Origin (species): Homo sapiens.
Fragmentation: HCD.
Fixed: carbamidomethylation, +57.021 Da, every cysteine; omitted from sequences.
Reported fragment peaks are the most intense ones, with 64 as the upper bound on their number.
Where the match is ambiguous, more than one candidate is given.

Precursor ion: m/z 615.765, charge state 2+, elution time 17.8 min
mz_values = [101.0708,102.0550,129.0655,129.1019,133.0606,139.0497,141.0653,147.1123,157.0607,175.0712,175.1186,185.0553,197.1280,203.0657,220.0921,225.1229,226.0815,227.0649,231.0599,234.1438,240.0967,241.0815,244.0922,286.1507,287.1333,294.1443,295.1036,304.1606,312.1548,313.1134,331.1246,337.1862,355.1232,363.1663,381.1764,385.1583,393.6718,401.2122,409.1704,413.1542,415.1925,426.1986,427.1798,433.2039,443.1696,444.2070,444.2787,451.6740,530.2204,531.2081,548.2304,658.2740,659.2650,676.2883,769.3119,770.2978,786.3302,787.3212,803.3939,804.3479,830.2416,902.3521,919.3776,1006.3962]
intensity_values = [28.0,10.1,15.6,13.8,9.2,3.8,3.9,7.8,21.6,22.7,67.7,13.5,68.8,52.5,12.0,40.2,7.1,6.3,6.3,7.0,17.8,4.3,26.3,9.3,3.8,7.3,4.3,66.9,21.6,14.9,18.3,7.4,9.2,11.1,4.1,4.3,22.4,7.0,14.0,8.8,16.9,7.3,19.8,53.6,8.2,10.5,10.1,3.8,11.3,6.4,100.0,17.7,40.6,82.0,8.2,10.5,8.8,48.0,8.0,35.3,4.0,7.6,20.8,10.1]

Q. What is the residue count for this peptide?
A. 10 residues long.

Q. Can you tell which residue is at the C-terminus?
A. Arginine, symbol R.

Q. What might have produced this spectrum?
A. (pyro)-QLSDQQDEER
Assignment confidence: very strong, 99%

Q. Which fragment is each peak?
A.
101.0708 → imm. Q
102.0550 → imm. E
175.0712 → SD-CO internal
175.1186 → y1
185.0553 → SD-H2O internal
197.1280 → a2
203.0657 → SD internal
225.1229 → b2
244.0922 → DQ internal
286.1507 → y2-H2O
287.1333 → y2-NH3
294.1443 → b3-H2O
304.1606 → y2
312.1548 → b3
313.1134 → SDQ-H2O internal
331.1246 → SDQ internal
393.6718 → y6-H2O^2+
409.1704 → b4-H2O
415.1925 → y3-H2O
427.1798 → b4
433.2039 → y3
444.2070 → LSDQ internal
451.6740 → y7-NH3^2+
530.2204 → y4-H2O
531.2081 → y4-NH3
548.2304 → y4
658.2740 → y5-H2O
659.2650 → y5-NH3
676.2883 → y5
786.3302 → y6-H2O
787.3212 → y6-NH3
804.3479 → y6
902.3521 → y7-NH3
919.3776 → y7
1006.3962 → y8

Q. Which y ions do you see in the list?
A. y1, y2, y3, y4, y5, y6, y7 and y8.

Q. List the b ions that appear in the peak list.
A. b2, b3 and b4.

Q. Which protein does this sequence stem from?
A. EH domain-binding protein 1 (EHBP1, Q8NDI1), residues 852 to 861.

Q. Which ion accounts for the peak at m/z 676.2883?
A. m/z 676.2883 is due to y5, that is, the last 5 residues (QDEER), charge 1+.